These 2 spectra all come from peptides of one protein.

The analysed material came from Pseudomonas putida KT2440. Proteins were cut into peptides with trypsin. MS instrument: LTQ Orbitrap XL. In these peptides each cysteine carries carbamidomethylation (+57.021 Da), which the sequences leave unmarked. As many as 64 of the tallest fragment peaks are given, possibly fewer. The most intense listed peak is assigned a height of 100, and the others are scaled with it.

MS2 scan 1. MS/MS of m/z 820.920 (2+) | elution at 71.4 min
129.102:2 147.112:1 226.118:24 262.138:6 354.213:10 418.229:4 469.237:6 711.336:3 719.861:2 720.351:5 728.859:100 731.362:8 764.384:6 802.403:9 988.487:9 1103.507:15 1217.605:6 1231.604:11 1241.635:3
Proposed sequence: LAPQKDWAANQGVDK 99%
Explained peaks:
129.102 2 y1-H2O
147.112 1 y1
226.118 24 int(PQ)
262.138 6 y2
354.213 10 int(PQK)
418.229 4 y4
469.237 6 int(PQKD)
711.336 3 n/a
719.861 2 y13-H2O++
720.351 5 y13-NH3++
728.859 100 y13++
731.362 8 y7
764.384 6 y14++
802.403 9 y8
988.487 9 y9
1103.507 15 y10
1217.605 6 n/a
1231.604 11 y11
1241.635 3 n/a

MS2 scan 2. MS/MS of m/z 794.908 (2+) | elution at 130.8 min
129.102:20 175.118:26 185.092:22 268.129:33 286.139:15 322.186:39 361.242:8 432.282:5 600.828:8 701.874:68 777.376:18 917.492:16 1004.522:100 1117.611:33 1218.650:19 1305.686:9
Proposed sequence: ADPSTISEQDIATLK 99%
Explained peaks:
129.102 20 y1-H2O
175.118 26 n/a
185.092 22 int(PS)
268.129 33 int(PST-H2O)
286.139 15 int(PST)
322.186 39 n/a
361.242 8 y3
432.282 5 y4
600.828 8 y11-H2O++
701.874 68 y13++
777.376 18 n/a
917.492 16 y8
1004.522 100 y9
1117.611 33 y10
1218.650 19 y11
1305.686 9 y12

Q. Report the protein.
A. Catalase-peroxidase (katG, Q88GQ0).

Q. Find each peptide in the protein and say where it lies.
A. ADPSTISEQDIATLK (461-475), LAPQKDWAANQGVDK (515-529).

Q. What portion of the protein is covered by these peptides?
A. They cover 30 of 751 residues (4%).